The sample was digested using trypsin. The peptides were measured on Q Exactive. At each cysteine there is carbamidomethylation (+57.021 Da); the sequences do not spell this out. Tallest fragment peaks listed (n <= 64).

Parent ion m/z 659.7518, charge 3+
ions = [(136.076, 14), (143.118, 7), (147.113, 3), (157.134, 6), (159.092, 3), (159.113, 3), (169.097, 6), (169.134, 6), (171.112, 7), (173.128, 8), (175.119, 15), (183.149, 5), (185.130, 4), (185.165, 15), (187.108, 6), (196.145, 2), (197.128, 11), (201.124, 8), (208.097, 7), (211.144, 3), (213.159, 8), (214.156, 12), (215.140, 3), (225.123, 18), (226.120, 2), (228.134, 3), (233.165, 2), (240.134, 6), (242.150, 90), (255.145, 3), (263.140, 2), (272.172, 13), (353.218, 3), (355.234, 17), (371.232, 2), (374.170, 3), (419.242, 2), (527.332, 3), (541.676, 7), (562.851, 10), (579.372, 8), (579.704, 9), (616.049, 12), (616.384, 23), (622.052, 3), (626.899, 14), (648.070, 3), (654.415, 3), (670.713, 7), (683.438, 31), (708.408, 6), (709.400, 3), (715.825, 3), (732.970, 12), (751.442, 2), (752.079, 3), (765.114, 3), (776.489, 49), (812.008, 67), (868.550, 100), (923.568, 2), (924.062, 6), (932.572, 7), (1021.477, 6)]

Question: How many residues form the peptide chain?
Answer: Residue count: 18.

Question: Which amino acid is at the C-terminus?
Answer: Arginine, R.

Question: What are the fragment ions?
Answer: 868.550 = y16++ | 242.150 = b2 | 812.008 = y15++ | 776.489 = y14++ | 683.438 = y12++ | 225.123 = b2-NH3 | 355.234 = b3 | 175.119 = y1 | 185.165 = VL-CO internal | 626.899 = y11++ | 272.172 = y2 | 732.970 = y13++ | 214.156 = a2 | 197.128 = VP internal | 562.851 = y10++ | 579.704 = y16+++ iso1 | 579.372 = y16+++ | 213.159 = VL internal | 171.112 = AV internal | 932.572 = y17++ | 143.118 = AV-CO internal | 541.676 = y15+++ | 169.097 = SV-H2O internal | 187.108 = SV internal | 157.134 = LA-CO internal | 169.134 = VP-CO internal | 924.062 = y17-NH3++ | 185.130 = LA internal | 255.145 = y2-NH3 | 159.113 = SV-CO internal | 622.052 = y17+++ | 527.332 = y9++ | 923.568 = y17-H2O++ | 371.232 = LASV internal

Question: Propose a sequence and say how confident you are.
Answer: {"LQLASVLKAVVSQRLVPR": 0.99}